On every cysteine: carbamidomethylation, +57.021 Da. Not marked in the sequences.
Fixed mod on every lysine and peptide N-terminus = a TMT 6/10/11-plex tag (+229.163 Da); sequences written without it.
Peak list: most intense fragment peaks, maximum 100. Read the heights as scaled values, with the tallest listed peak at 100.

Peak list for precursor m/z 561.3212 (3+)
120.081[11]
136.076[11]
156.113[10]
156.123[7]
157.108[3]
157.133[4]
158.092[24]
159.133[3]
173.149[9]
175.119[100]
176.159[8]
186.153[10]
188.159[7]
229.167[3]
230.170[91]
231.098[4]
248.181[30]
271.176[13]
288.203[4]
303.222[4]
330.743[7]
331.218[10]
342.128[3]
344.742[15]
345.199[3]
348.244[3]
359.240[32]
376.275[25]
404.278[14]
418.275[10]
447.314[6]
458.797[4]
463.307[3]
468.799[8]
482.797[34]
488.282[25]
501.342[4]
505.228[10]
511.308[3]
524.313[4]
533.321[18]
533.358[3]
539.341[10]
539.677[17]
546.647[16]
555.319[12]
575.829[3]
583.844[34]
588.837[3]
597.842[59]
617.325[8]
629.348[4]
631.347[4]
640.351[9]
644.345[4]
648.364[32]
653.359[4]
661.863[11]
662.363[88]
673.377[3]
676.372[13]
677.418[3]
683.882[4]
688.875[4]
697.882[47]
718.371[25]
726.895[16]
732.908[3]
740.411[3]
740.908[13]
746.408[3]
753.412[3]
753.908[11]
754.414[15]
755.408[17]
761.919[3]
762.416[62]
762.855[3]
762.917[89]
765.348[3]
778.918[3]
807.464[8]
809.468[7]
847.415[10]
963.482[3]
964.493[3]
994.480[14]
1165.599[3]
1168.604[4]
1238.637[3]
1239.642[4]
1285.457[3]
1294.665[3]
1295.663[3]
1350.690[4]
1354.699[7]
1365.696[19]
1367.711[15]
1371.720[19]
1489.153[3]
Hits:
1) TKFETEQ[Deamidated]ALR	almost certain
Modifications: deamidation on Q7; Formula: C69[13C]8H126N16[15N]2O23; Theoretical neutral mass: 1680.9452 Da; Precursor error: -2.1 ppm; Intensity explained: 49%; Bonds covered: 9 of 9; Measured neutral mass: 1680.942 Da; Residues whose order the peaks leave open: none
Labelled peaks: 175.119 -> y1 | 230.170 -> tag ion | 662.363 -> b7(2+) | 597.842 -> b6(2+) | 697.882 -> b8(2+) | 482.797 -> b4(2+) | 359.240 -> y3 | 488.282 -> y4 | 718.371 -> y6 | 158.092 -> y1-NH3 | 533.321 -> b5(2+) | 344.742 -> b2(2+) | 994.480 -> y8 | 676.372 -> y9(2+) | 271.176 -> y2-NH3 | 555.319 -> p-H2O(3+) | 120.081 -> immonium F | 418.275 -> b3(2+) | 847.415 -> y7 | 331.218 -> b1 | 617.325 -> y5 | 303.222 -> a1 | 653.359 -> b7-H2O(2+) | 288.203 -> y2 | 524.313 -> b5-H2O(2+) | 688.875 -> b8-H2O(2+) | 231.098 -> int(ET) | 157.108 -> y1-H2O | 588.837 -> b6-H2O(2+)

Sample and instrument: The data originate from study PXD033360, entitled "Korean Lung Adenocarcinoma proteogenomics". The specimen is from Homo sapiens. Experimental condition: material: lung tissue; clinical group: never-smoker lung adenocarcinoma without EGFR or ALK alteration; extract: tryptic peptides, high-pH reversed-phase fraction, global proteome; fraction: 17. The enzyme used for digestion was trypsin. Fragmentation by HCD; spectra measured on Q Exactive.